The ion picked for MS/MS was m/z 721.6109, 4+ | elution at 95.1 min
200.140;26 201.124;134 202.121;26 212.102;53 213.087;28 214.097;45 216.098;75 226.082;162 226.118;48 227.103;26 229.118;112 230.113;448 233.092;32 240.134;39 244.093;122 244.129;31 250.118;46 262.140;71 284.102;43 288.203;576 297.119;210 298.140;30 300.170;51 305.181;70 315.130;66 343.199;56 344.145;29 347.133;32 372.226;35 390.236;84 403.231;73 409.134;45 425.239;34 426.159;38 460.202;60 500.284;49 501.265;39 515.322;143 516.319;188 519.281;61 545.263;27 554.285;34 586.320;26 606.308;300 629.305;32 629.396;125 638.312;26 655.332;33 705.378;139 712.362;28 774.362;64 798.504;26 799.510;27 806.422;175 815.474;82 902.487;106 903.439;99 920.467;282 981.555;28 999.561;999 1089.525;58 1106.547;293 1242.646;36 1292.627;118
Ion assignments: 262.140 is y2 +DK | 390.236 is y3 +K | 519.281 is y4 +E | 606.308 is y5 +S | 705.378 is y6 +V | 806.422 is y7 +T | 920.467 is y8 +N | 1106.547 is y9 +W | 1292.627 is y10 +W | 230.113 is b2 +TQ | 343.199 is b3 +I | 244.129 is y2-H2O | 372.226 is y3-H2O | 501.265 is y4-H2O | 903.439 is y8-NH3 | 1089.525 is y9-NH3 | 545.263 is y9-NH3²⁺ | 638.312 is y10-NH3²⁺ | 212.102 is b2-H2O | 213.087 is b2-NH3 | 554.285 is b5-NH3 | 655.332 is b6-NH3 | 712.362 is b7-NH3 | 202.121 is a2 | 460.202 is int SEKD
Suggested sequence: TQIDLTGKDLANYSAWWNTVSEKDK, probability 90%
Theoretical neutral mass: 2882.4087 Da
Error: +2.0 ppm
Bonds covered: 11 of 24
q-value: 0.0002
Measured neutral mass: 2882.414 Da
Order not fixed by the main ion series: T1-Q2, D4-A15, D24-K25

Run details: The sample was sourced from Priestia megaterium NBRC 15308 = ATCC 14581. Experimental condition: strain: NBRC 15308 (ATCC 14581). The digestion used trypsin. MS instrument: Q Exactive.